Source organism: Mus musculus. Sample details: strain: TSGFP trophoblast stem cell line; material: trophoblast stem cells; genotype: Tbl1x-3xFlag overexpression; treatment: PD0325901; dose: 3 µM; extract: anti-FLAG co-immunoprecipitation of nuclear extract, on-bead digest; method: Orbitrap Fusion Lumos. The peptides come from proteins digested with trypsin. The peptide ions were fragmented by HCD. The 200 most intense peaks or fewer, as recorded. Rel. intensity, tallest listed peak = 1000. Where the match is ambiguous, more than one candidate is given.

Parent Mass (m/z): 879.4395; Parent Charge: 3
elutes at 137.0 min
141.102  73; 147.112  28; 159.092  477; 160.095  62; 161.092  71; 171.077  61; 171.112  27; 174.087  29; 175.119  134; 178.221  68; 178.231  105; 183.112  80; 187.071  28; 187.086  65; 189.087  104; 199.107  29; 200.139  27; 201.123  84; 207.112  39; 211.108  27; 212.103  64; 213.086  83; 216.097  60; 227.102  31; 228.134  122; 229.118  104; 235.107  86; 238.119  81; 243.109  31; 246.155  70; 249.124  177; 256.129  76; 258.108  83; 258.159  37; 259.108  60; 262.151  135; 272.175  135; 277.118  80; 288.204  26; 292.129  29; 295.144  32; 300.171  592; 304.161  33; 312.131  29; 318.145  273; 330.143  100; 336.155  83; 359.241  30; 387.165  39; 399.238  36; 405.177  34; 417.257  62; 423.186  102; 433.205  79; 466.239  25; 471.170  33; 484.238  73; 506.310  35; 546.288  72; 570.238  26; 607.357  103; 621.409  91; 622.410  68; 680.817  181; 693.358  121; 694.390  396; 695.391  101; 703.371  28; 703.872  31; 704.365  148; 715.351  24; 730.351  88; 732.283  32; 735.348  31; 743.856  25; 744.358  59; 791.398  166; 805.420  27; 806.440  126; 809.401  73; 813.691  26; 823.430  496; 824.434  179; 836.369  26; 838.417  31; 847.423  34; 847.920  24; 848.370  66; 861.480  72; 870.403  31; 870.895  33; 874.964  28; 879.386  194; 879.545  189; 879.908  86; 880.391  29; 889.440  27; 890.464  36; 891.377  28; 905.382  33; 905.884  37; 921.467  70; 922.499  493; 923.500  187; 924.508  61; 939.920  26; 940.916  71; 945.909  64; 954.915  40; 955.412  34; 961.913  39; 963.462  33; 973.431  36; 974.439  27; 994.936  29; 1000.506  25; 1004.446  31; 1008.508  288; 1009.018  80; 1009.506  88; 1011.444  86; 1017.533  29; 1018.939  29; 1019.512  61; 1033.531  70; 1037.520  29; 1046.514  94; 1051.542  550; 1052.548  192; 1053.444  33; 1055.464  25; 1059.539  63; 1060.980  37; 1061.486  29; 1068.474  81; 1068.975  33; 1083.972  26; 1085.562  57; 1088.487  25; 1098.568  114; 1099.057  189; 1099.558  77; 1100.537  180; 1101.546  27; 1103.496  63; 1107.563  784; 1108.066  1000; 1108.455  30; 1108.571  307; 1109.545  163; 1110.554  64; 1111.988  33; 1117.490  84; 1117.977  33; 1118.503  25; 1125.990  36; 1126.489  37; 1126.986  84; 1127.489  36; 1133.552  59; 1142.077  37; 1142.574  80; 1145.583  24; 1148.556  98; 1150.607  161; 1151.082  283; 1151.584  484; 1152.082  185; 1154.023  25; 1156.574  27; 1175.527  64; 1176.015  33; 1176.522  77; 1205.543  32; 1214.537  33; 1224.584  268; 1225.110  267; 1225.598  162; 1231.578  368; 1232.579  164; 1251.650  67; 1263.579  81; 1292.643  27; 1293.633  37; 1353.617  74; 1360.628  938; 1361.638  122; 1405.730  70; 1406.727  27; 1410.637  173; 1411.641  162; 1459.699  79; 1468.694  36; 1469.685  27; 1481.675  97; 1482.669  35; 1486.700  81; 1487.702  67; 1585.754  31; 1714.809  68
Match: STFSPTPRPEMPGTVEVESTFLAR - 99%
Modifications: none | Formula: C116H182N30O38S | Calculated mass: 2635.2952 Da | Share of listed intensity explained: 50% | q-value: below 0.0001 | Stretches of unproven order: S1-T2, P5-T6, P7-E10, P12-G13
Matched peaks:
m/z 161.092: a2
m/z 171.077: b2-H2O
m/z 171.112: internal-PT-CO
m/z 175.119: y1
m/z 183.112: internal-TV-H2O
m/z 189.087: b2
m/z 199.107: internal-PT
m/z 201.123: internal-TV
m/z 207.112: internal-FS-CO
m/z 211.108: internal-VE-H2O
m/z 227.102: internal-PE
m/z 229.118: internal-VE
m/z 235.107: internal-FS
m/z 238.119: internal-PGT-H2O
m/z 246.155: y2
m/z 249.124: internal-TF
m/z 256.129: internal-PGT
m/z 318.145: b3-H2O
m/z 336.155: b3
m/z 359.241: y3
m/z 405.177: b4-H2O
m/z 423.186: b4
m/z 433.205: internal-TFSP
m/z 484.238: internal-PGTVE
m/z 506.310: y4
m/z 607.357: y5
m/z 694.390: y6
m/z 695.391: y6 isotope
m/z 703.371: y13++
m/z 703.872: y13++ isotope
m/z 743.856: b14++
m/z 805.420: y7-H2O
m/z 823.430: y7
m/z 824.434: y7 isotope
m/z 922.499: y8
m/z 923.500: y8 isotope
m/z 924.508: y8 2nd isotope
m/z 1008.508: y18++
m/z 1033.531: y9-H2O
m/z 1051.542: y9
m/z 1052.548: y9 isotope
m/z 1098.568: y20-H2O++
m/z 1099.057: y20-NH3++
m/z 1099.558: y20-NH3++ isotope
m/z 1100.537: b10
m/z 1101.546: b10 isotope
m/z 1107.563: y20++
m/z 1108.066: y20++ isotope
m/z 1108.571: y20++ 2nd isotope
m/z 1142.077: y21-H2O++
m/z 1142.574: y21-NH3++
m/z 1150.607: y10
m/z 1151.082: y21++
m/z 1151.584: y21++ isotope
m/z 1152.082: y21++ 2nd isotope
m/z 1231.578: b11
m/z 1232.579: b11 isotope
m/z 1251.650: y11
m/z 1405.730: y13
m/z 1406.727: y13 isotope
m/z 1468.694: b14-H2O
m/z 1469.685: b14-H2O isotope
m/z 1486.700: b14
m/z 1487.702: b14 isotope
m/z 1585.754: b15
m/z 1714.809: b16
Probable co-eluting peptide: LWVPDEEVSPETMVK (2+, m/z 879.93): y1 147.112, b2 300.171, b3 399.238, y6 704.365, y7 791.398, y8 890.464, y9 1019.512, y10 1148.556, y11 1263.579, y12 1360.628, y13 1459.699